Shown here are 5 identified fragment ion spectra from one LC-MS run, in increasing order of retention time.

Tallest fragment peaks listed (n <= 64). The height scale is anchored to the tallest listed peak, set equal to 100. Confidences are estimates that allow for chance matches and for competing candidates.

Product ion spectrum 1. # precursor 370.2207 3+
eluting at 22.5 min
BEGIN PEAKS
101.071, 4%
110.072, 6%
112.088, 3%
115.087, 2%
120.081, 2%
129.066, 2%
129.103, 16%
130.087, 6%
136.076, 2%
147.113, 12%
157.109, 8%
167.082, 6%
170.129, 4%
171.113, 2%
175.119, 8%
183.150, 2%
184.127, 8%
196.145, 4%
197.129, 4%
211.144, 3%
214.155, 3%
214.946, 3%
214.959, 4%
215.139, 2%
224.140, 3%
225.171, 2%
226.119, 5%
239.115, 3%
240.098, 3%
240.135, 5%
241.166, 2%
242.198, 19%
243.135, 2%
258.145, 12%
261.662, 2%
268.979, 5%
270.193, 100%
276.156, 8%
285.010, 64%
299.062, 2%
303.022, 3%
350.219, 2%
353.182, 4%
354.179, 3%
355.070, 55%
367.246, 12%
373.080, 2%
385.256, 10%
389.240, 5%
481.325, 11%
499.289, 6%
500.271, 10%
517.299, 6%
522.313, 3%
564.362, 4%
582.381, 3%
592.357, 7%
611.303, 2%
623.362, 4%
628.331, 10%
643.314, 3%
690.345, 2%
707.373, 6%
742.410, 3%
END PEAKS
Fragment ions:
* 270.19 = b2
* 242.20 = a2
* 129.10 = y1-H2O
* 258.15 = y2-H2O
* 367.25 = b3
* 147.11 = y1
* 628.33 = y5-NH3
* 500.27 = y4-NH3
* 276.16 = y2
* 175.12 = b3-H2O(2+)
* 184.13 = b3(2+)
* 592.36 = b5
* 130.09 = y1-NH3
* 517.30 = y4
* 499.29 = y4-H2O
* 389.24 = y3
* 226.12 = internal-PQ
* 564.36 = a5
* 101.07 = imm(Q)
* 112.09 = imm(R-NH3)
* 742.41 = y6
* 354.18 = internal-PQQ
* 211.14 = internal-LP
* 224.14 = b4-NH3(2+)
* 183.15 = internal-LP-CO
* 215.14 = internal-IE-CO
* 243.14 = internal-IE
* 350.22 = b3-NH3
Plausible peptides:
* RLPPQQIEK [99%]
Share of listed intensity explained: 53%
Bonds covered: 6 of 8

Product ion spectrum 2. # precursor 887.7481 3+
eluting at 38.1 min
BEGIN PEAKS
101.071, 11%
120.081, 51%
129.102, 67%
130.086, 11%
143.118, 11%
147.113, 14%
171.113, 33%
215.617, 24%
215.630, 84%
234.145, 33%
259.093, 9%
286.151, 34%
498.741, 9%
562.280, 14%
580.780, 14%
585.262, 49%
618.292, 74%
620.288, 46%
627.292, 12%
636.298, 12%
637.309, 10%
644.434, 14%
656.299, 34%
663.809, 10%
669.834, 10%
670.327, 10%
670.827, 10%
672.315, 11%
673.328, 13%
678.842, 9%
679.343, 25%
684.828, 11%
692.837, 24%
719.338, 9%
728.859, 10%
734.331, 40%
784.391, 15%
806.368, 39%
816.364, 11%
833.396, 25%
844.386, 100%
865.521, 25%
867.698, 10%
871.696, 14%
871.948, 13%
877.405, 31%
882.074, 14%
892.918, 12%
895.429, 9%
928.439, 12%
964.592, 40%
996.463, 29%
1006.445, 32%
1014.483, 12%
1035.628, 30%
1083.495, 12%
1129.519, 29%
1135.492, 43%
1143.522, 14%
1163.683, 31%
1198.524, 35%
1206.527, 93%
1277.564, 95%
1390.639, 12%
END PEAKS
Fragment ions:
* 1277.56 = y11
* 1206.53 = y10
* 129.10 = y1-H2O
* 585.26 = b5
* 620.29 = y5
* 1135.49 = y9
* 806.37 = y6
* 656.30 = b6
* 286.15 = b2
* 1006.45 = y8
* 877.41 = y7
* 692.84 = b12(2+)
* 784.39 = b7
* 882.07 = p-NH3(3+)
* 1143.52 = b10
* 147.11 = y1
* 636.30 = b11(2+)
* 928.44 = b17(2+)
* 627.29 = b11-H2O(2+)
* 892.92 = b16(2+)
* 1014.48 = b9
* 1390.64 = y12
* 101.07 = imm(Q)
* 130.09 = y1-NH3
* 259.09 = internal-EE
* 498.74 = b9-H2O(2+)
Plausible peptides:
* REPSDAKTEEQIAAEEAWNETEK [99%]
Share of listed intensity explained: 45%
Bonds covered: 15 of 22
Protein: Unconventional myosin-XVIIIa (MYO18A, Q92614)
Likely co-fragmented peptide: VLRPQVTAVAQQNQGEVPEPQDMK/3 at m/z 888.13, with y5 618.29, y7 844.39, b8 865.52, b9 964.59, b10 1035.63, y10 1129.52, b11 1163.68

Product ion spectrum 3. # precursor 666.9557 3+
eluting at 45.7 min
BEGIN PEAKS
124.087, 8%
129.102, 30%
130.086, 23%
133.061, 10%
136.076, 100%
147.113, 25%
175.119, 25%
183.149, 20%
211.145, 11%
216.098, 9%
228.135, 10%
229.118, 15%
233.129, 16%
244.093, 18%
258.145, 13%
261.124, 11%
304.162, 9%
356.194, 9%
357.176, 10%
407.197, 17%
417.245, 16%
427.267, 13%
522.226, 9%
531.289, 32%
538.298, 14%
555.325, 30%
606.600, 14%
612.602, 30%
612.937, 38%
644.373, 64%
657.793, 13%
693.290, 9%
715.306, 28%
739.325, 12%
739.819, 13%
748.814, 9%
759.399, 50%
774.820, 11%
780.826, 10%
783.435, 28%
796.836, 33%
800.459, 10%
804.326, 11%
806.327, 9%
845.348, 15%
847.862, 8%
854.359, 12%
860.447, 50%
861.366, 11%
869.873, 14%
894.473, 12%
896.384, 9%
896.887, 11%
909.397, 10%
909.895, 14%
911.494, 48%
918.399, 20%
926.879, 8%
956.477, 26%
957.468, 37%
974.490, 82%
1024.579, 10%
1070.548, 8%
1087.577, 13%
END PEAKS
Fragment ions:
* 136.08 = imm(Y)
* 612.94 = y16(3+) M+1
* 796.84 = b14(2+)
* 612.60 = y16(3+)
* 129.10 = y1-H2O
* 147.11 = y1
* 130.09 = y1-NH3
* 918.40 = y16(2+)
* 407.20 = y3
* 909.90 = y16-NH3(2+)
* 258.15 = y2-H2O
* 739.82 = y13(2+)
* 739.33 = b13(2+)
* 861.37 = y15(2+)
* 261.12 = b4(2+)
* 909.40 = y16-H2O(2+)
* 522.23 = y4
* 926.88 = b16(2+)
Plausible peptides:
* YNDKELDDNAIEGDMEK [90%]
Share of listed intensity explained: 32%
Bonds covered: 6 of 16

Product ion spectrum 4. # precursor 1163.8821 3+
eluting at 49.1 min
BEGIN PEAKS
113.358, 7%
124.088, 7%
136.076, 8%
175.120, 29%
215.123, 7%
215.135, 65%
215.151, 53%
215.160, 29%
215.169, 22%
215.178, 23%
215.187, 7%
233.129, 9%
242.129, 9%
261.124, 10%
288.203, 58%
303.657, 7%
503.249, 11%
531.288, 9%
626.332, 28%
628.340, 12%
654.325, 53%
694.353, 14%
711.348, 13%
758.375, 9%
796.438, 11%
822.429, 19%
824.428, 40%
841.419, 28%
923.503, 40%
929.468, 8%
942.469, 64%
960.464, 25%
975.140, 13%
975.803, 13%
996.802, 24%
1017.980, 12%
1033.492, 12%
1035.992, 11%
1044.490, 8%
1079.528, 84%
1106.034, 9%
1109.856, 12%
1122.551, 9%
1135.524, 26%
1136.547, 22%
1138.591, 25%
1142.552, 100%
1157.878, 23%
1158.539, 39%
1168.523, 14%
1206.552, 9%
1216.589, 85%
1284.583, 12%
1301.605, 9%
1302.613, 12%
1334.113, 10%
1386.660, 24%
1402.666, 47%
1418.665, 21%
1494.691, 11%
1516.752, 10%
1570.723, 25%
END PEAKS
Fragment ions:
* 1142.55 = p-CH4SO(3+)
* 1216.59 = y9
* 1079.53 = y8
* 942.47 = y7
* 288.20 = y2
* 1402.67 = y10
* 175.12 = y1
* 841.42 = y6
* 960.46 = y14(2+)
* 1570.72 = b13
* 1157.88 = p-H2O(3+)
* 822.43 = y12(2+)
* 694.35 = y5
* 1168.52 = y17(2+)
* 1017.98 = y15(2+)
* 531.29 = y4
* 758.38 = y11(2+)
* 136.08 = imm(Y)
* 1044.49 = b17(2+)
Plausible peptides:
* YLIEHGIVDNWDDM(+15.99)EKIWHHTFYNELR [99%]
Share of listed intensity explained: 45%
Bonds covered: 14 of 26
Protein: Actin-1 (ZEAMMB73_Zm00001d019396, A0A1R3QGB5)

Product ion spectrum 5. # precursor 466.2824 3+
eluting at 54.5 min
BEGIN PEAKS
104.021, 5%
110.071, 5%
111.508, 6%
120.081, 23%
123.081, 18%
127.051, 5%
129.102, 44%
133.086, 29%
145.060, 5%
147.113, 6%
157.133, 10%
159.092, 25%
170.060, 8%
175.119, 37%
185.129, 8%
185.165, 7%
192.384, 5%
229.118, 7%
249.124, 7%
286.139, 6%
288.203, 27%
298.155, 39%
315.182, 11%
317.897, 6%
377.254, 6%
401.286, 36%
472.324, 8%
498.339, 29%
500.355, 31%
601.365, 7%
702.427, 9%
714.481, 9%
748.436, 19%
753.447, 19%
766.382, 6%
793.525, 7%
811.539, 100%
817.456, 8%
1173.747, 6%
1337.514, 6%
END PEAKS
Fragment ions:
* 811.54 = y7
* 175.12 = y1
* 401.29 = y3
* 500.36 = y4
* 288.20 = y2
* 159.09 = imm(W)
* 315.18 = internal-WK
* 714.48 = y6
* 793.53 = y7-H2O
* 766.38 = b7-H2O
* 145.06 = a2
Plausible peptides:
* DGVWKPTLVILR [95%]
Share of listed intensity explained: 45%
Bonds covered: 6 of 11

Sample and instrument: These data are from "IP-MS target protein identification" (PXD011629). Monoclonal antibodies were used to immunoprecipitate their target proteins from cell culture extracts, maize or zebrafish tissue lysates. The specific bands, identified by comparison with a negative antibody control on SDS-PAGE and Western blot, were excised and analysed by LC-MS/MS to identify the antigen. The proteins had been digested by trypsin. Fragment ions were generated by HCD.